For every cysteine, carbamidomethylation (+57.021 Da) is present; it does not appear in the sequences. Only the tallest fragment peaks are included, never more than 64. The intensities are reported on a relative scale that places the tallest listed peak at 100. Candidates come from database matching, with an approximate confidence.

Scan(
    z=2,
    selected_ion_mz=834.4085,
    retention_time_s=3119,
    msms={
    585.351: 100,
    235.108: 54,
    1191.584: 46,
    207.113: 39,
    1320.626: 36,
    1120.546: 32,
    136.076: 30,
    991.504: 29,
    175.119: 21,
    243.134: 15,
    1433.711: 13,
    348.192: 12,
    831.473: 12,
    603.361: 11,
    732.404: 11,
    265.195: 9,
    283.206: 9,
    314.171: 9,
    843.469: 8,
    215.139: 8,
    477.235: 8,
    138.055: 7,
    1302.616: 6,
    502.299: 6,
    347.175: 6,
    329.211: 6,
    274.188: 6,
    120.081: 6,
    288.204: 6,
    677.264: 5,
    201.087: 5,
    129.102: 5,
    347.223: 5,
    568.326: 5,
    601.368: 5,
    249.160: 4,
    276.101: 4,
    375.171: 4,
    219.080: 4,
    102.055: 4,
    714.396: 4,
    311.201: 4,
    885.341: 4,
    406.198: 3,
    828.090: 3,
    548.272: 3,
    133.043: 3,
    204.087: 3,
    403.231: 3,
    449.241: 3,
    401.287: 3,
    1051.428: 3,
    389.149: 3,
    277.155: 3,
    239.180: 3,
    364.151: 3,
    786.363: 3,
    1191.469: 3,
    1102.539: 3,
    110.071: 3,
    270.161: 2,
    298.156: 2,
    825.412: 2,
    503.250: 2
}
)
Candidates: {"AYLEAECVEW[Oxidation]LLR": "90%"}
Modified residues: oxidation on W10; Formula: C75H114N18O23S; Precursor error: -0.0 ppm; Cleavages seen: 11 of 12; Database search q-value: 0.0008; From protein: H-2 class I histocompatibility antigen, Q10 alpha chain (H2-Q10, P01898); Protein's organism: Mus musculus
Assigned peaks:
102.055  E immonium
133.043  C(cam) immonium
136.076  Y immonium
175.119  y1
201.087  int(EA)
207.113  a2
215.139  int(LE-CO)
235.108  b2
243.134  int(LE)
249.160  int(YL-CO)
277.155  int(YL)
288.204  y2
314.171  int(LEA)
348.192  b3
389.149  int(ECV)
401.287  y3
406.198  int(YLE)
449.241  a4
477.235  b4
548.272  b5
585.351  y4-H2O
603.361  y4
714.396  y5-H2O
732.404  y5
825.412  parent-H2O++
831.473  y6
991.504  y7
1102.539  y8-H2O
1120.546  y8
1191.584  y9
1302.616  y10-H2O
1320.626  y10
1433.711  y11

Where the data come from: Material from Mus musculus was analysed. The sample: material: blood plasma. Protein cleavage by trypsin. Acquired with HCD fragmentation.